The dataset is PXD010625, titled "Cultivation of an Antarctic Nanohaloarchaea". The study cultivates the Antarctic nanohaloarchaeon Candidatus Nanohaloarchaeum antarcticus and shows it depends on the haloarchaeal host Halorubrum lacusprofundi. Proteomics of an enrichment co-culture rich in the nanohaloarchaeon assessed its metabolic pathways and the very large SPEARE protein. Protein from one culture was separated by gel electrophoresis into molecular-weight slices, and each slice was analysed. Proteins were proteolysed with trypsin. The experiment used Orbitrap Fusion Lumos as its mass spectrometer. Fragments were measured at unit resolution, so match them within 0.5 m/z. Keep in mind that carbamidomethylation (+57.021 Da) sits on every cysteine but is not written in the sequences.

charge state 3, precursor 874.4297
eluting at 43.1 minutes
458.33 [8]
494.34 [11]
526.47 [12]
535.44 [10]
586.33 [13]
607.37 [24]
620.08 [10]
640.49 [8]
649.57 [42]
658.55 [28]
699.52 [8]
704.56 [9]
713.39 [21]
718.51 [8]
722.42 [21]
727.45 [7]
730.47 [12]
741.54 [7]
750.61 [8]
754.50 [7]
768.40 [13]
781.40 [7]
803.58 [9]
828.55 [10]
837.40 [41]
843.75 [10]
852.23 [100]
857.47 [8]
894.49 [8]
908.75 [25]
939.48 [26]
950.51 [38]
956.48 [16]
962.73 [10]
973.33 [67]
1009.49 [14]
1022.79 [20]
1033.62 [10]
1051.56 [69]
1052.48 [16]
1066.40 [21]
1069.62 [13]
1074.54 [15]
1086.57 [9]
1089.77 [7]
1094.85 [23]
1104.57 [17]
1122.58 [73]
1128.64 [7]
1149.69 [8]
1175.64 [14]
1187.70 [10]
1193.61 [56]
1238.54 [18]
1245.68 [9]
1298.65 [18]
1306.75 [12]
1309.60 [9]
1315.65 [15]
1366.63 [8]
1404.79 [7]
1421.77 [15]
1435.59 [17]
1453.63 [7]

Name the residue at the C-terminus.
Arginine, written R.

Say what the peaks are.
y4 (494.34) | y5 +L (607.37) | y6 +D (722.42) | y7 +D (837.40) | y8 +L (950.51) | y9 +T (1051.56) | y10 +A (1122.58) | y11 +A (1193.61) | y12 +L (1306.75) | y13 +D (1421.77) | b7 (730.47) | b9 +PE (956.48) | b10 +L (1069.62) | b10²⁺ (535.44) | b12 +MD (1315.65) | b12²⁺ (658.55) | b14²⁺ +LA (750.61) | y9-H2O (1033.62) | y10-H2O (1104.57) | y11-H2O (1175.64) | y13-NH3 (1404.79) | b7-NH3 (713.39) | b9-NH3 (939.48) | b12-NH3 (1298.65) | b12-H2O²⁺ (649.57) | b14-H2O²⁺ (741.54) | y9²⁺ or b10-H2O²⁺ (526.47) | y9 M+1 (1052.48)

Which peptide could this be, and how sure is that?
  QLTSKGDPELMDLAATLDDLGFDR	near certain, 99%

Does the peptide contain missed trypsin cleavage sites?
1 missed: after K5.

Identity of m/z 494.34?
m/z 494.34 is due to y4, that is, the last 4 residues (GFDR), charge 1+.

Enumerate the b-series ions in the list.
b7, b9, b10, b12 and b14.

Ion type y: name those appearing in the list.
y4, y5, y6, y7, y8, y9, y10, y11, y12 and y13.